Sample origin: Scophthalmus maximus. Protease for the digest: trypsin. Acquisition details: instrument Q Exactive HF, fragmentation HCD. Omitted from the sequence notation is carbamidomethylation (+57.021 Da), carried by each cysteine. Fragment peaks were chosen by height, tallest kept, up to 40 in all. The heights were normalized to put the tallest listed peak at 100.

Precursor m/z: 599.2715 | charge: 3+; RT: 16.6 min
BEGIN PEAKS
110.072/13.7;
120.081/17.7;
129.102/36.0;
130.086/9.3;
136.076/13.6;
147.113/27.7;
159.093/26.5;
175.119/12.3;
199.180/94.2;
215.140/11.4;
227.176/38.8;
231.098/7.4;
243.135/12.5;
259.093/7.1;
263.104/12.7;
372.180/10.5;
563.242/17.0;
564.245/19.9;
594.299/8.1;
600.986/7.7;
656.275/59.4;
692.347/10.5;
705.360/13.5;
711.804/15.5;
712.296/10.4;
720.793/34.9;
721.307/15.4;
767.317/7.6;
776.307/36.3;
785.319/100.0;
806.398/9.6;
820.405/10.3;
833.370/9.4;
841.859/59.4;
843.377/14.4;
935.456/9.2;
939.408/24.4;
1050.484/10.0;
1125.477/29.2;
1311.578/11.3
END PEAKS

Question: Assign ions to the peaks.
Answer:
785.319: y13^2+
199.180: a2
656.275: y11^2+
841.859: y14^2+
227.176: b2
776.307: y13-H2O^2+
129.102: y1-H2O
720.793: y12^2+
1125.477: y10
147.113: y1
159.093: imm(W)
939.408: y8
564.245: y5
563.242: y10^2+
711.804: y12-H2O^2+
243.135: LE internal
215.140: LE-CO internal
692.347: y6
712.296: y12-NH3^2+
130.086: y1-NH3
231.098: EE-CO internal
259.093: EE internal

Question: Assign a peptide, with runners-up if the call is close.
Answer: ILEEWGESCKGCAEK - very high